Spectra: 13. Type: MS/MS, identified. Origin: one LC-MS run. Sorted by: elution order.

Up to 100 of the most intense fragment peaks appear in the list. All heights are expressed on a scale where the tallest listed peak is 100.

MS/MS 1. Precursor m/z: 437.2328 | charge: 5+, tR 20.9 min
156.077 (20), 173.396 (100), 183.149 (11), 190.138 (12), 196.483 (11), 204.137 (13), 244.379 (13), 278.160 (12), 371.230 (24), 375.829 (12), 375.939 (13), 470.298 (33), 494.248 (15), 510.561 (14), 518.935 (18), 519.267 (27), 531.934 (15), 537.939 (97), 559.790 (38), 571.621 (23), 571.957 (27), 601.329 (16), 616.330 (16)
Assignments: 537.939 is y15(3+), 559.790 is y10(2+), 470.298 is b4, 571.957 is y16(3+)+i, 519.267 is y14(3+)+i, 371.230 is b3, 571.621 is y16(3+), 156.077 is y1, 518.935 is y14(3+), 616.330 is y11(2+)
Interpretation: KIEVTGGEHLHVRPVSEGTH 0.90
Theoretical neutral mass: 2181.1291 Da
Order not fixed by the main ion series: K1-E3, G7-H9, H11-T19

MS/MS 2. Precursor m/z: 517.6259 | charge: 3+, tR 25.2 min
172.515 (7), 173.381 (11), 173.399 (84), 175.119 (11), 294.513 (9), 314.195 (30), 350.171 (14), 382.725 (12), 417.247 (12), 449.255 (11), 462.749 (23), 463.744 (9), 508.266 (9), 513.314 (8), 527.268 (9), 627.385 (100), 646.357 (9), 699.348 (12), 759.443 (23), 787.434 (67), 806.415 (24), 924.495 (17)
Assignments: 627.385 is y5, 787.434 is b7, 314.195 is y5(2+), 759.443 is a7, 462.749 is b8(2+), 924.495 is b8, 417.247 is y3, 382.725 is y6(2+), 449.255 is internal-TIHP, 175.119 is y1
Interpretation: SDRLTTIHPILER 0.90
Theoretical neutral mass: 1549.8576 Da
Order not fixed by the main ion series: S1-I7, P9-I10, L11-E12

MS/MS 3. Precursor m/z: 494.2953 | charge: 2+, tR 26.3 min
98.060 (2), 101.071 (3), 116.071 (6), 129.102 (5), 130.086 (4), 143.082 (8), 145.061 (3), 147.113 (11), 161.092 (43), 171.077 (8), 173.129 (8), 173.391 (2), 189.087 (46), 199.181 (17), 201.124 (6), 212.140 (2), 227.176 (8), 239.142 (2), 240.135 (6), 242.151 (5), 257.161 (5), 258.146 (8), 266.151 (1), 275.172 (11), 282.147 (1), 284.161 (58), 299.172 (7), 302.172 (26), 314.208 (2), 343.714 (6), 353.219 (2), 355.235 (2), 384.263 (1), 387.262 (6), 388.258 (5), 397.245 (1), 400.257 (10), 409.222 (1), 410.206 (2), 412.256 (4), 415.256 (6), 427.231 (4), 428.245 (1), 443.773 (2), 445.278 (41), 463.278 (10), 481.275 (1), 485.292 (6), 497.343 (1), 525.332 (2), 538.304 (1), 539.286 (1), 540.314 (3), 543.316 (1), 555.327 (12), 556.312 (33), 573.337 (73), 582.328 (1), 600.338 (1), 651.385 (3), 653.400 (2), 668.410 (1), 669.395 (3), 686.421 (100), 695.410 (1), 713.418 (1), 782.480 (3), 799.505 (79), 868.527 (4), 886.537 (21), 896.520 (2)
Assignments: 686.421 is y6, 799.505 is y7, 573.337 is y5, 284.161 is b3-H2O, 189.087 is b2, 161.092 is a2, 445.278 is y4, 556.312 is y5-NH3, 302.172 is b3, 886.537 is y8, 199.181 is internal-LI-CO, 147.113 is y1, 275.172 is y2, 400.257 is y7(2+), 227.176 is internal-LI, 171.077 is b2-H2O, 173.129 is internal-SL-CO, 258.146 is y2-NH3, 299.172 is internal-IQG, 485.292 is prec-H2O(2+), 415.256 is b4, 201.124 is internal-SL, 343.714 is y6(2+), 387.262 is a4, 388.258 is y3, 242.151 is internal-IQ, 257.161 is y2-H2O, 129.102 is y1-H2O, 412.256 is internal-LIQG, 427.231 is internal-QGLQ, 130.086 is y1-NH3, 868.527 is y8-H2O, 669.395 is y6-NH3, 782.480 is y7-NH3, 101.071 is imm Q, 355.235 is internal-LIQ, 314.208 is internal-SLI, 443.773 is y8(2+), 695.410 is b7-H2O, 600.338 is b6, 582.328 is b6-H2O, 543.316 is b5, 713.418 is b7, 397.245 is b4-H2O
Interpretation: TSLIQGLQK 0.99
Theoretical neutral mass: 986.5760 Da
Order not fixed by the main ion series: none

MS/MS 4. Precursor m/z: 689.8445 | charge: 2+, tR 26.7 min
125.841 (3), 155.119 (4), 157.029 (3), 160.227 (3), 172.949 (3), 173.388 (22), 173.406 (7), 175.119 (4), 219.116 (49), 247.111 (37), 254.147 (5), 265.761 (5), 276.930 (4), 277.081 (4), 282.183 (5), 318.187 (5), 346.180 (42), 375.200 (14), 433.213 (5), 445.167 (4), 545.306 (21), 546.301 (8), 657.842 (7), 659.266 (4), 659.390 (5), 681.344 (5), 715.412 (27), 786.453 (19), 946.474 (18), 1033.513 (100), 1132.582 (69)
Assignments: 1033.513 is y10, 1132.582 is y11, 219.116 is a2, 346.180 is b3, 247.111 is b2, 715.412 is y7, 545.306 is y5, 786.453 is y8, 946.474 is y9, 375.200 is y3, 433.213 is b4, 318.187 is a3, 282.183 is b3-CH4SO, 175.119 is y1
Interpretation: M[Oxidation]VVSC[Carbamidomethyl]AGIGIAER 0.99
Theoretical neutral mass: 1377.6745 Da
Order not fixed by the main ion series: M1-V2, G7-I8, G9-I10, A11-E12

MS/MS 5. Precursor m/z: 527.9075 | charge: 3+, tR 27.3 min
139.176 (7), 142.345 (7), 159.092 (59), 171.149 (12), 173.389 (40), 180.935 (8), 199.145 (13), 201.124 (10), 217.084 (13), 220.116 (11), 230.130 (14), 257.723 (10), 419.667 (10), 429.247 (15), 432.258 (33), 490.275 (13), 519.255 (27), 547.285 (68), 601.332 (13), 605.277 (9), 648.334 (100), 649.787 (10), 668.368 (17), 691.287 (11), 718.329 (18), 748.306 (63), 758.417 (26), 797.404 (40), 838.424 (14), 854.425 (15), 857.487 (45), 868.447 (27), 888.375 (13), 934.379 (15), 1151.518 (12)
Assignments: 648.334 is y6, 547.285 is y5, 748.306 is b7, 159.092 is imm W, 432.258 is y4, 934.379 is b8, 217.084 is internal-TD, 691.287 is b6
Interpretation: FHGYDAGWTDSAVR 0.90
Theoretical neutral mass: 1580.7008 Da
Order not fixed by the main ion series: F1-A6, S11-R14

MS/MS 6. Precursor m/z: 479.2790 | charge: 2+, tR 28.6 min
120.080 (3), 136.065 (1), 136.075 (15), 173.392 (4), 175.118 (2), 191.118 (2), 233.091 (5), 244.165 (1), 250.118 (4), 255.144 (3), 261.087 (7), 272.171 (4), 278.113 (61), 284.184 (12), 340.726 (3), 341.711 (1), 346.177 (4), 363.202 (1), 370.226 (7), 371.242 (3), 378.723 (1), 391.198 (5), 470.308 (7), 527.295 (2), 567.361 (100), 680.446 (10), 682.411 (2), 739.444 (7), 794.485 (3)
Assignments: 567.361 is y5, 278.113 is b2, 136.075 is imm Y, 284.184 is y5(2+), 680.446 is y6, 261.087 is b2-NH3, 470.308 is y4, 391.198 is b3, 272.171 is y2, 250.118 is a2, 255.144 is y2-NH3, 794.485 is y7, 340.726 is y6(2+), 371.242 is y3, 175.118 is y1, 363.202 is a3
Interpretation: YNIPVVPR 0.99
Theoretical neutral mass: 956.5444 Da
Order not fixed by the main ion series: none

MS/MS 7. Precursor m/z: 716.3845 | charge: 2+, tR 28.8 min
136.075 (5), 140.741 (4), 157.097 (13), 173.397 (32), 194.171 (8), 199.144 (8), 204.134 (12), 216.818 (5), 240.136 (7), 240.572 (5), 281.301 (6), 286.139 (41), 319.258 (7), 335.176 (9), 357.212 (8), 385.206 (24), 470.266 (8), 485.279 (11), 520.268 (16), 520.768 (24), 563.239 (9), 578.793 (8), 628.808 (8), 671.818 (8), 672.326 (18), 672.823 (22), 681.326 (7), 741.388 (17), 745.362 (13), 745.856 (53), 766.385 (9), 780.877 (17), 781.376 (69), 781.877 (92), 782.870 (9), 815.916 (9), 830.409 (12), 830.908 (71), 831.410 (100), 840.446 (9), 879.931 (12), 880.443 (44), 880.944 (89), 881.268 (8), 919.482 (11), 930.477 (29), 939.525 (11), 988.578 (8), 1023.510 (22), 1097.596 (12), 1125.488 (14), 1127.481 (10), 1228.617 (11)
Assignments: 741.388 is b7, 204.134 is y2, 1097.596 is b11, 939.525 is b9, 1228.617 is b12, 335.176 is y3, 840.446 is b8, 988.578 is y10, 470.266 is b9(2+)
Interpretation: RGDDVVVVVSAMGK 0.90
Theoretical neutral mass: 1430.7551 Da
Order not fixed by the main ion series: R1-D4, S10-A11, G13-K14

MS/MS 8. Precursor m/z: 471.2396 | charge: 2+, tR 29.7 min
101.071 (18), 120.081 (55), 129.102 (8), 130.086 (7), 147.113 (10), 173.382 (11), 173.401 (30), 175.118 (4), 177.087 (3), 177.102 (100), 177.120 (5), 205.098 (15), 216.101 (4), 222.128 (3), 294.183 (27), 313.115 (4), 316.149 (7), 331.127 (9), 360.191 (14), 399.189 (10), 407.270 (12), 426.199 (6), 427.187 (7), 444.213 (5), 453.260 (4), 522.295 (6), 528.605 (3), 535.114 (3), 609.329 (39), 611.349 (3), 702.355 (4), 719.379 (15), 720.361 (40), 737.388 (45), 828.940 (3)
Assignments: 177.102 is a2, 120.081 is imm F, 737.388 is y6, 720.361 is y6-NH3, 609.329 is y5, 294.183 is y2, 101.071 is imm Q, 205.098 is b2, 719.379 is y6-H2O, 360.191 is y6-H2O(2+), 407.270 is y3, 147.113 is y1, 331.127 is internal-QSD, 129.102 is y1-H2O, 130.086 is y1-NH3, 316.149 is internal-SDI, 522.295 is y4, 444.213 is internal-QSDI, 313.115 is internal-QSD-H2O, 216.101 is internal-QS
Interpretation: GFQSDIFK 0.99
Theoretical neutral mass: 940.4654 Da
Order not fixed by the main ion series: G1-F2

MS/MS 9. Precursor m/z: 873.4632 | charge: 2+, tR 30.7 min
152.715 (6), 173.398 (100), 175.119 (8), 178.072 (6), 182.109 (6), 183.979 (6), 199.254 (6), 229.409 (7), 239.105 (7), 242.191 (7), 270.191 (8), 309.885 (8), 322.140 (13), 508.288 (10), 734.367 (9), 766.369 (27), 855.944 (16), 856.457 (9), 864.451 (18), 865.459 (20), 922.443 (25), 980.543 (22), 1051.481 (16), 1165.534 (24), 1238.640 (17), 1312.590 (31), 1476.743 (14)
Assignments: 766.369 is y6, 980.543 is b10, 864.451 is prec-H2O(2+), 1238.640 is b12, 1476.743 is y14, 508.288 is y4, 270.191 is b2, 175.119 is y1
Interpretation: LRGPLAGLSDEEYVAR 0.90
Theoretical neutral mass: 1744.9108 Da
Order not fixed by the main ion series: L1-R2, G3-D10, Y13-A15

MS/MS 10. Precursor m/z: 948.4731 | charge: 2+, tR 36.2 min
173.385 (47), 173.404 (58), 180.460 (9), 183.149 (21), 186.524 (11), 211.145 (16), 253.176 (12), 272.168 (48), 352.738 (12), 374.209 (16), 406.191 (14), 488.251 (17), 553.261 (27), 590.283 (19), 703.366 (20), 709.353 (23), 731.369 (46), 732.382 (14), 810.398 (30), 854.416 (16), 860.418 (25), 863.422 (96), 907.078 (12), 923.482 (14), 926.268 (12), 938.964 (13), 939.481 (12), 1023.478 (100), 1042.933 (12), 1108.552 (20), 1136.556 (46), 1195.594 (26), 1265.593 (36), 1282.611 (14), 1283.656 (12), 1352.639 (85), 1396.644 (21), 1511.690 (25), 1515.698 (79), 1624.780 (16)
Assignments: 1023.478 is y9, 863.422 is y15(2+), 1352.639 is y12, 1515.698 is y13, 1136.556 is y10, 731.369 is y7, 1265.593 is y11, 860.418 is y8, 183.149 is internal-LP-CO, 703.366 is internal-PIYSEI, 590.283 is internal-PIYSE, 488.251 is y4, 854.416 is y15-H2O(2+), 1624.780 is b15, 211.145 is internal-LP, 374.209 is internal-PIY, 939.481 is prec-H2O(2+)
Interpretation: GLPIYSEIYEGSVSEPR 0.99
Theoretical neutral mass: 1894.9313 Da
Order not fixed by the main ion series: G1-L2, P3-I4, G11-V13, S14-E15, P16-R17

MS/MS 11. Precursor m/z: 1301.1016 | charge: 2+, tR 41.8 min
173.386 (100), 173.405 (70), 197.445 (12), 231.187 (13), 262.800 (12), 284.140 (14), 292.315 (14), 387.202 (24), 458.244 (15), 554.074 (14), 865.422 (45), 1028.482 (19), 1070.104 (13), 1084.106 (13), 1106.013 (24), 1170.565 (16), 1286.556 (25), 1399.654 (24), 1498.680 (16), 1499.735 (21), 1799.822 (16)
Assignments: 865.422 is y7, 1286.556 is y10, 387.202 is y3, 1399.654 is y11, 1028.482 is y8, 458.244 is y4
Interpretation: VYEPWQDGQVIEEYPFYAPDR 0.90
Theoretical neutral mass: 2600.1860 Da
Order not fixed by the main ion series: V1-V10, P15-Y17, P19-R21

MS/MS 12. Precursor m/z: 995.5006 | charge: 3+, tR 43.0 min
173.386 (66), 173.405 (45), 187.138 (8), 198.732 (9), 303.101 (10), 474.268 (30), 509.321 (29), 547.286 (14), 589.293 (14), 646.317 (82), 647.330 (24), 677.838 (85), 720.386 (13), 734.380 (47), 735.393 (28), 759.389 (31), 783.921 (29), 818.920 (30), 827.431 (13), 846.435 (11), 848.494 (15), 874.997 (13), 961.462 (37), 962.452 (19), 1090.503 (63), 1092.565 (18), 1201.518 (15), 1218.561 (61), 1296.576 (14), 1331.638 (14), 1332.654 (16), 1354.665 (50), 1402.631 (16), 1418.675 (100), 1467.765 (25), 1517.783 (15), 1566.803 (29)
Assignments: 1418.675 is y13, 677.838 is b12(2+), 646.317 is y6, 1090.503 is y10, 1218.561 is y11, 1354.665 is b12, 734.380 is b13(2+), 961.462 is y9, 759.389 is y7, 818.920 is b15-NH3(2+), 474.268 is y4, 509.321 is b5, 783.921 is b14(2+), 1566.803 is b14, 1467.765 is b13, 1092.565 is b10, 848.494 is b8, 1201.518 is y11-NH3, 589.293 is y5, 1331.638 is y12, 827.431 is b15(2+), 846.435 is y8
Interpretation: RPVGVPELEDFDLVSLQEDSLGDGELR 0.99
Theoretical neutral mass: 2983.4775 Da
Order not fixed by the main ion series: R1-V5, P6-L8, E9-D10, F11-D12, G24-R27

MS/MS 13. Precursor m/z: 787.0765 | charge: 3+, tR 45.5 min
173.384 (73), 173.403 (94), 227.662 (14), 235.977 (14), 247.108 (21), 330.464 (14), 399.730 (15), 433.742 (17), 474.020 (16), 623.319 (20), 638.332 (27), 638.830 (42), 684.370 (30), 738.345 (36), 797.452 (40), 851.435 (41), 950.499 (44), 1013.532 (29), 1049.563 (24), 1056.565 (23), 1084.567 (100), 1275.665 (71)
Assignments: 1084.567 is b10, 1275.665 is y11, 950.499 is y8, 851.435 is y7, 797.452 is b7, 738.345 is y6, 684.370 is b6, 1013.532 is b9, 638.332 is y11(2+), 1049.563 is y9, 623.319 is y5, 433.742 is b8-H2O(2+)
Interpretation: RDVEALISEAPEVVIDFTEAR 0.90
Theoretical neutral mass: 2358.2067 Da
Order not fixed by the main ion series: R1-L6, S8-E9, P11-E12, F17-R21

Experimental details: The sample was prepared from Ferrimicrobium acidiphilum DSM 19497. Experimental condition: run type: fraction series; strain: DSM 19497; material: cells; fraction: basic reverse phase fraction 09. The proteins had been digested by trypsin. Spectra from Orbitrap Fusion, fragmentation method HCD.